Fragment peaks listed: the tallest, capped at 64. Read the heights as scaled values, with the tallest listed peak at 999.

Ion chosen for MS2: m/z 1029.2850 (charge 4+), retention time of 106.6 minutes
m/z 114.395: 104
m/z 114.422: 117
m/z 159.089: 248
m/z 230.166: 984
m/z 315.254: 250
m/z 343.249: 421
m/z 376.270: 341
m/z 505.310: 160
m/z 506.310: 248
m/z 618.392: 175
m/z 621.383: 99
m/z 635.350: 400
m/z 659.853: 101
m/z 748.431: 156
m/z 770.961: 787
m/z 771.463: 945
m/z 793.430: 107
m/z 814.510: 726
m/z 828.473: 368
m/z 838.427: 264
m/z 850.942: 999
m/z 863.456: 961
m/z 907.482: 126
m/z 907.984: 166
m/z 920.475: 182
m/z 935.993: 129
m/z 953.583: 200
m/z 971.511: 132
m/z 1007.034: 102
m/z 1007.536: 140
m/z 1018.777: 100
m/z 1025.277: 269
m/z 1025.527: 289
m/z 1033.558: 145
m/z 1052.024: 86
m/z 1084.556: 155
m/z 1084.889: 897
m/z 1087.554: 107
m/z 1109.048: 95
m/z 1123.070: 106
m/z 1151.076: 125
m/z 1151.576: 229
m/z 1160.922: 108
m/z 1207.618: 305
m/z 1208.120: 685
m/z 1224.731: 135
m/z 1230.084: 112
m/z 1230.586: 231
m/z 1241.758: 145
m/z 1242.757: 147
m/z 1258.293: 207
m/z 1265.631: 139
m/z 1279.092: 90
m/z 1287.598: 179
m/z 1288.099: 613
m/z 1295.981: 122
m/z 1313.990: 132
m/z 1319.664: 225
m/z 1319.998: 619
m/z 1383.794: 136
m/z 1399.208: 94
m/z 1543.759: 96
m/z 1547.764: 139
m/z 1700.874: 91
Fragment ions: {"y1 +K[TMT6plex]": 376.270, "y2 +E": 505.310, "y3 +I": 618.392, "y5 +PV": 814.510, "y9": 1241.758, "y9^2": 621.383, "y11^2 +WI": 770.961, "y12^2 +D": 828.473, "y15^2 +NQD": 1007.034, "y18^2 +GAC[Carbamidomethyl]": 1151.076, "y19^2 +L": 1207.618, "y27^3": 1084.556, "b1 +[TMT6plex]-L": 343.249, "b2 +Y": 506.310, "b3 +E": 635.350, "b4 +L": 748.431, "b5 +D": 863.456, "b6 +G": 920.475, "b7 +L": 1033.558, "b9^2 +RE": 659.853, "b12^2 +GPI": 793.430, "b13 +D": 1700.874, "b13^2": 850.942, "b14^2 +L": 907.482, "b15^2 +G": 935.993, "b16^2 +A": 971.511, "b20^2": 1230.084, "b21^2 +D": 1287.598, "y6-NH3": 953.583, "y9-NH3": 1224.731, "b21-NH3^2": 1279.092, "a1": 315.254, "immonium W": 159.089, "tag ion": 230.166, "y11^2+i": 771.463, "b14^2+i": 907.984, "y15^2+i": 1007.536, "y18^2+i": 1151.576, "y19^2+i": 1208.120, "b20^2+i": 1230.586, "y9+i": 1242.757}
Possible peptides:
#1 [TMT6plex]-LYELDGLREGPIDLGAC[Carbamidomethyl]NQDDWITAVRPVIEK[TMT6plex] (prob. 0.99)
Mods: a TMT 6/10/11-plex tag on the N-terminus, carbamidomethylation on C17 and a TMT 6/10/11-plex tag on K32
Calculated monoisotopic mass: 4113.1611 Da
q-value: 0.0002

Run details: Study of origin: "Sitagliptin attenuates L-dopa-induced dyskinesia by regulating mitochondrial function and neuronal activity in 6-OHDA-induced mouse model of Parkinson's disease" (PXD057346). The material is from Mus musculus. Sample details: run type: fraction series; material: striatum; mixed conditions: vehicle + L-dopa and sitagliptin + L-dopa; fraction: fraction 07. Protease used: trypsin. The peptide ions were fragmented by HCD; the mass spectrometer was Orbitrap Exploris 240.